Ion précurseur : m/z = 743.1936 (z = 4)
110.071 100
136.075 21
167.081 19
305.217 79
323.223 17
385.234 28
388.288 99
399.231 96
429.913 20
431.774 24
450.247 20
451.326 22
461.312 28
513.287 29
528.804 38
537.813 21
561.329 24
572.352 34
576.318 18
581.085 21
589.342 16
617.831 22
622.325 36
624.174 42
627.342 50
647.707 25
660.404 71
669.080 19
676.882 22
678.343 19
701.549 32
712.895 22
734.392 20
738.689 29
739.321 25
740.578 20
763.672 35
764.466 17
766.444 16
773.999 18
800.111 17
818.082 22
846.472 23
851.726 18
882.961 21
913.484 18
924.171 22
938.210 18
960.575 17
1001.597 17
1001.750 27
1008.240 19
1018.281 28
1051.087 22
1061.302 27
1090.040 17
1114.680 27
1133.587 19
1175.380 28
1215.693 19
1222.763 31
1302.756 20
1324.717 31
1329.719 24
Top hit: [+304.2071]-QQVHVELDVAK[+304.2071]PDLT[-18.0106]AALK[+304.2071]
Match confidence: uncertain
Lower-ranked matches: [+304.2071]-QQVHVELDVAK[+304.2071]PD[-18.0106]LTAALK[+304.2071], uncertain
Precursor neutral mass: 2968.745 Da
What each peak is for the leading candidate: 110.071 immonium H, 305.217 cleaved tag, 399.231 b4^2, 451.326 y1, 513.287 b6^2, 561.329 b2, 627.342 b8^2, 660.404 b3, 676.882 b9^2, 738.689 p-18^4, 773.999 y9^2, 1114.680 y8

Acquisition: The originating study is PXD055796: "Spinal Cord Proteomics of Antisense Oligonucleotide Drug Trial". Organism: Homo sapiens. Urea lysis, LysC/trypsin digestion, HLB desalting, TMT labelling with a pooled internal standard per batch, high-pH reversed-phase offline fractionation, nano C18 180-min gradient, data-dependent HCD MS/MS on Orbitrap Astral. The sample: run type: fraction series; material: spinal cord tissue; extract: high-pH reversed-phase peptide fraction; fraction: 25. Digestion was done with trypsin. Instrument: Orbitrap Astral, HCD.